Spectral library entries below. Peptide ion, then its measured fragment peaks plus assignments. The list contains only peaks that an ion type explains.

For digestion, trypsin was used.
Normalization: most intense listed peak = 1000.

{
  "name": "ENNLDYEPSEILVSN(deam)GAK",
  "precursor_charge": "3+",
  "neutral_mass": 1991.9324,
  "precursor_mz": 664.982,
  "peaks": [[130.090, 270, "y1-NH3"], [218.156, 264, "y2"], [244.098, 460, "b2"], [275.176, 658, "y3"], [340.140, 611, "b3-H2O"], [358.146, 263, "b3"], [390.196, 880, "y4"], [453.212, 390, "b4-H2O"], [477.227, 1000, "y5"], [558.282, 364, "y11++"], [568.235, 215, "b5-H2O"], [576.286, 551, "y6"], [689.386, 528, "y7"], [809.419, 197, "y15-H2O++"], [931.500, 149, "y9"], [1000.531, 149, "y10-H2O"], [1018.549, 329, "y10"]]
}
Confidence: high